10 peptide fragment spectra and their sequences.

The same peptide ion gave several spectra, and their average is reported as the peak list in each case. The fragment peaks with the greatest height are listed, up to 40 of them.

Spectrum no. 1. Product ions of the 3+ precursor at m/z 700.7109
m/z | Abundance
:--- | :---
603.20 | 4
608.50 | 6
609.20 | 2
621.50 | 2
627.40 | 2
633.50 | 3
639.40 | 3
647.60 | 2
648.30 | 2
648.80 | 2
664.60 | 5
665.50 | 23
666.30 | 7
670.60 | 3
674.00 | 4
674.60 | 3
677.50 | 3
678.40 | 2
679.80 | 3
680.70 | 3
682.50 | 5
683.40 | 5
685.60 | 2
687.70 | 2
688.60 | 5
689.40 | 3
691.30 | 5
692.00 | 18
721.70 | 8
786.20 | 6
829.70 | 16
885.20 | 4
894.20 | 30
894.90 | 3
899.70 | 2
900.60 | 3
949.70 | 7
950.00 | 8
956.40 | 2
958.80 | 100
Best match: ALEESELITITTVNARPDK, fairly high
Interpreted peaks:
m/z 692.00: b13-H2O^2+
m/z 829.70: y15^2+
m/z 894.20: y16^2+
m/z 900.60: y8
m/z 958.80: y17^2+

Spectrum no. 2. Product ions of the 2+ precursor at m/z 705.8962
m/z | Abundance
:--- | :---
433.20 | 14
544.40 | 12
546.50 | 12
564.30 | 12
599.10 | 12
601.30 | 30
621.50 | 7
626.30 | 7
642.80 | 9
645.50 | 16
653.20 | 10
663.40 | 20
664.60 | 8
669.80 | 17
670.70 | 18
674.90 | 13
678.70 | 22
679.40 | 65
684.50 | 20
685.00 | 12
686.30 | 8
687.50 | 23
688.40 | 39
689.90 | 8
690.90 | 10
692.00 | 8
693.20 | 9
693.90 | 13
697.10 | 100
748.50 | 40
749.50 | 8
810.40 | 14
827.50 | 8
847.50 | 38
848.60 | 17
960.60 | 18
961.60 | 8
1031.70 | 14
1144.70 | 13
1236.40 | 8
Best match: EHLAIVFGQQIR, high
Interpreted peaks:
m/z 433.20: b4-H2O
m/z 544.40: y4
m/z 546.50: b5-H2O
m/z 564.30: b5
m/z 601.30: y5
m/z 645.50: b6-H2O
m/z 663.40: b6
m/z 664.60: b6 M+1
m/z 697.10: prec-H2O^2+
m/z 748.50: y6
m/z 749.50: y6 M+1
m/z 810.40: b7
m/z 847.50: y7
m/z 848.60: y7 M+1
m/z 960.60: y8
m/z 961.60: y8 M+1
m/z 1031.70: y9
m/z 1144.70: y10

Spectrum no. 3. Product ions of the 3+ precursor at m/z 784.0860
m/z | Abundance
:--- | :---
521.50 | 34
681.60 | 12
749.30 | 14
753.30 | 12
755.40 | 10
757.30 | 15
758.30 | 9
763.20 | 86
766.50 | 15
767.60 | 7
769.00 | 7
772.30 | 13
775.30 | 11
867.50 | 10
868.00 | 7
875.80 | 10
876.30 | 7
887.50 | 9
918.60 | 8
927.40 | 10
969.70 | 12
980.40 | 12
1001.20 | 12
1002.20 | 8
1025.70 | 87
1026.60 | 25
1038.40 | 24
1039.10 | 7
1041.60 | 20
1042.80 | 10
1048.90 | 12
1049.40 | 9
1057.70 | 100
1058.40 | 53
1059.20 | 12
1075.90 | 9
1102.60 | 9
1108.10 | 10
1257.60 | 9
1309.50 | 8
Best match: HVLM(ox)EVAAIITDGNLRPVEEK, high
Interpreted peaks:
m/z 521.50: y9^2+
m/z 757.30: y6
m/z 758.30: y6 M+1
m/z 769.00: y14-H2O^2+
m/z 867.50: b8
m/z 875.80: b16^2+
m/z 918.60: y17-H2O^2+
m/z 927.40: y17^2+
m/z 980.40: b9
m/z 1001.20: y18^2+
m/z 1038.40: b19^2+
m/z 1041.60: y9
m/z 1057.70: y19^2+
m/z 1102.60: b20^2+
m/z 1257.60: y11
m/z 1309.50: b12

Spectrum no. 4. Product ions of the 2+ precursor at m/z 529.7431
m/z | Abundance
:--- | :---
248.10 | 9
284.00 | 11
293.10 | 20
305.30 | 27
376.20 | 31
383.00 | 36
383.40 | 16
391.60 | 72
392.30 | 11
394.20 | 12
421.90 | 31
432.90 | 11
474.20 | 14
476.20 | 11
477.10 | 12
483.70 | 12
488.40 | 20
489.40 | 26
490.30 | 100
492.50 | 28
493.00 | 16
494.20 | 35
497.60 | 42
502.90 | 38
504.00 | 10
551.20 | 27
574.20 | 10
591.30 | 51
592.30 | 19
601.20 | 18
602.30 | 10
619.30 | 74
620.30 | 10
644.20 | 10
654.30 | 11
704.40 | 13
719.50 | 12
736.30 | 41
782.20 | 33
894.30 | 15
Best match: EFYENAGTK, high
Interpreted peaks:
m/z 248.10: y2
m/z 305.30: y3
m/z 376.20: y4
m/z 391.60: y7^2+
m/z 490.30: y5
m/z 551.20: b4-H2O
m/z 619.30: y6
m/z 620.30: y6 M+1
m/z 736.30: b6-H2O
m/z 782.20: y7
m/z 894.30: b8-H2O

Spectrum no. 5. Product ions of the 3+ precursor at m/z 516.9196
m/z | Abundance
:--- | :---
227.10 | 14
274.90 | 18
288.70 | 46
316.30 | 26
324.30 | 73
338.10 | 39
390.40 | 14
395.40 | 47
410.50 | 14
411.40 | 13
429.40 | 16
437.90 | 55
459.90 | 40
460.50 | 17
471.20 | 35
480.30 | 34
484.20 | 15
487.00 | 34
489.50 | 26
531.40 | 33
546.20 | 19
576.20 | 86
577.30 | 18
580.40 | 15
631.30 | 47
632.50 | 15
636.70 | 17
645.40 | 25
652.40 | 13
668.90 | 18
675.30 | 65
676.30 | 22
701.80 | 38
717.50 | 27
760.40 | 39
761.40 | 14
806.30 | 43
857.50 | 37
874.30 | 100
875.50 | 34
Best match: HHDWVNEEELLK, high
Interpreted peaks:
m/z 288.70: b4^2+
m/z 316.30: y5^2+
m/z 338.10: b5^2+
m/z 395.40: b6^2+
m/z 437.90: y7^2+
m/z 459.90: b7^2+
m/z 471.20: y11^3+
m/z 484.20: y4-H2O
m/z 487.00: y8^2+
m/z 576.20: b4
m/z 577.30: b4 M+1
m/z 580.40: y9^2+
m/z 631.30: y5
m/z 636.70: b10-NH3^2+ or b10-H2O^2+
m/z 645.40: b10^2+
m/z 675.30: b5
m/z 676.30: b5 M+1
m/z 701.80: b11^2+
m/z 760.40: y6
m/z 761.40: y6 M+1
m/z 874.30: y7

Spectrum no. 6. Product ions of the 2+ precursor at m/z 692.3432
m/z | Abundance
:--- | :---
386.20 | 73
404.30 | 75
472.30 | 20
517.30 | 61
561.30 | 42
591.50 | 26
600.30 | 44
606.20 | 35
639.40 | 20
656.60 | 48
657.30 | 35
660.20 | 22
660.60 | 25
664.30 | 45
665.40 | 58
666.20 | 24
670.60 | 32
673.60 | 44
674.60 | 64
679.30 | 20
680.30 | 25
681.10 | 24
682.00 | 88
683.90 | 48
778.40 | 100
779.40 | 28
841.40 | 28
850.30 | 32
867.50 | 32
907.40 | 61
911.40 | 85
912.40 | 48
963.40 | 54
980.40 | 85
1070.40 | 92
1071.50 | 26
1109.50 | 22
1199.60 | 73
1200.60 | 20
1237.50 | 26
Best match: AIEYENFIEQK, high
Interpreted peaks:
m/z 404.30: y3
m/z 517.30: y4
m/z 600.30: y9^2+
m/z 606.20: b5
m/z 657.30: y10^2+
m/z 664.30: y5
m/z 778.40: y6
m/z 779.40: y6 M+1
m/z 867.50: b7
m/z 907.40: y7
m/z 980.40: b8
m/z 1070.40: y8
m/z 1071.50: y8 M+1
m/z 1109.50: b9
m/z 1199.60: y9
m/z 1200.60: y9 M+1
m/z 1237.50: b10

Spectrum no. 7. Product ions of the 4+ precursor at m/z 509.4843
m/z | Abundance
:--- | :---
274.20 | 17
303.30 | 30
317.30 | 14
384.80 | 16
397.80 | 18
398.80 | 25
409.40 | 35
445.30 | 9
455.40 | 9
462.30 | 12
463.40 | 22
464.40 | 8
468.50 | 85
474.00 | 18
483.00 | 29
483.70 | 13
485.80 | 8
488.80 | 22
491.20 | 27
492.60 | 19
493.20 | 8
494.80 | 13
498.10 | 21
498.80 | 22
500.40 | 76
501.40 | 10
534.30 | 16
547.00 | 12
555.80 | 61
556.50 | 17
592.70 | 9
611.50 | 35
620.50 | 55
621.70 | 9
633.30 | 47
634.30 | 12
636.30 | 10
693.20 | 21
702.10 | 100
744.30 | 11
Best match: DRDFVYENSDPNLEHGK, high
Interpreted peaks:
m/z 317.30: b5^2+
m/z 398.80: b6^2+
m/z 455.40: y8^2+
m/z 463.40: b7^2+
m/z 468.50: y12^3+
m/z 498.80: y9^2+
m/z 534.30: b4
m/z 555.80: y10^2+
m/z 611.50: b15^3+ or y11-H2O^2+
m/z 620.50: y11^2+
m/z 633.30: b5
m/z 634.30: b5 M+1
m/z 702.10: y12^2+

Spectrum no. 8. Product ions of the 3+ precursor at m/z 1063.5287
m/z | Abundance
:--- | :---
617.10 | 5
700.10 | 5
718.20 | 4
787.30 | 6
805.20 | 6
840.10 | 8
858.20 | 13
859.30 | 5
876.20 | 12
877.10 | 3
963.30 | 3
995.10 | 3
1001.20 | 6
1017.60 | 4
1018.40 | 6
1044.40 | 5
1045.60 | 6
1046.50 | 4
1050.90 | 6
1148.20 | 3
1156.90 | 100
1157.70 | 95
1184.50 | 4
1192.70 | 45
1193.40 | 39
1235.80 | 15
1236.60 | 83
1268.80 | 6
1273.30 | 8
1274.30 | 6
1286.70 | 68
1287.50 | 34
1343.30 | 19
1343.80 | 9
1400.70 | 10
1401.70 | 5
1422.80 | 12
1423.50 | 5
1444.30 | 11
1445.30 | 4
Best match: GMLSDLTSAPDGSIILLHAC(cam)AHNPTGVDPTK, fairly high
Interpreted peaks:
m/z 718.20: b7
m/z 787.30: b8-H2O
m/z 805.20: b8
m/z 876.20: b9
m/z 877.10: b9 M+1
m/z 963.30: y28^3+
m/z 1050.90: y20^2+
m/z 1148.20: y22-H2O^2+
m/z 1156.90: y22^2+
m/z 1192.70: y23^2+
m/z 1235.80: y24^2+
m/z 1286.70: y25^2+
m/z 1343.30: y26^2+
m/z 1400.70: y27^2+
m/z 1422.80: b28^2+
m/z 1444.30: y28^2+

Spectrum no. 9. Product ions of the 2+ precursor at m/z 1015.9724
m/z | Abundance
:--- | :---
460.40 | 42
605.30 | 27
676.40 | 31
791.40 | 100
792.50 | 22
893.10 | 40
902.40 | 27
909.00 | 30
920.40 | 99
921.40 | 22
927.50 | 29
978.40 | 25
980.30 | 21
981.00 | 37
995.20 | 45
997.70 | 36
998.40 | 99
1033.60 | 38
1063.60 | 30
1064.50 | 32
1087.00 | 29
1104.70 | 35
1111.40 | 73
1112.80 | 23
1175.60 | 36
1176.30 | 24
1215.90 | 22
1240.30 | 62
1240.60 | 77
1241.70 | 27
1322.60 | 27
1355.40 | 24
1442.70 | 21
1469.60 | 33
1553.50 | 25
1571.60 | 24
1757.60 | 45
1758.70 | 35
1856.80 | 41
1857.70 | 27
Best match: DVFSLFM(ox)AALEDSEGEVR, high
Interpreted peaks:
m/z 460.40: y4
m/z 676.40: y6
m/z 791.40: y7
m/z 792.50: y7 M+1
m/z 902.40: y8-H2O
m/z 909.00: y16^2+
m/z 920.40: y8
m/z 921.40: y8 M+1
m/z 927.50: b8
m/z 980.30: b9-H2O
m/z 998.40: b9
m/z 1033.60: y9
m/z 1104.70: y10
m/z 1111.40: b10
m/z 1175.60: y11
m/z 1240.60: b11
m/z 1241.70: b11 M+1
m/z 1322.60: y12
m/z 1355.40: b12
m/z 1442.70: b13
m/z 1469.60: y13
m/z 1553.50: b14-H2O
m/z 1571.60: b14
m/z 1757.60: b16
m/z 1758.70: b16 M+1
m/z 1856.80: b17
m/z 1857.70: b17 M+1

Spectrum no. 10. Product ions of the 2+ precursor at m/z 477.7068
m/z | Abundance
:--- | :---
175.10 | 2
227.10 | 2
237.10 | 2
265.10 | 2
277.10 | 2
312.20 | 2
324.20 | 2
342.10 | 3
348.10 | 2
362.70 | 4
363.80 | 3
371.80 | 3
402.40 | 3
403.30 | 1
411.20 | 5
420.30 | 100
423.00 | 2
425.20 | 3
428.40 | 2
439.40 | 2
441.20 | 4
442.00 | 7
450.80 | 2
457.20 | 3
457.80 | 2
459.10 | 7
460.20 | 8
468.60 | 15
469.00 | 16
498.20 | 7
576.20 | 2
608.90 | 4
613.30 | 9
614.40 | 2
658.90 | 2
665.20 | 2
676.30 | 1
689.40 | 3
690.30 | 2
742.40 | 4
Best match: DPEDWHR, high
Interpreted peaks:
m/z 175.10: y1
m/z 312.20: y2
m/z 342.10: b3
m/z 371.80: y5^2+
m/z 420.30: y6^2+
m/z 457.20: b4
m/z 469.00: prec-H2O^2+
m/z 498.20: y3
m/z 613.30: y4
m/z 614.40: y4 M+1
m/z 742.40: y5

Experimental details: Material from Schizosaccharomyces pombe was analysed. Acquired with CID fragmentation. Fragment masses are of low resolution, good to about 0.5 m/z.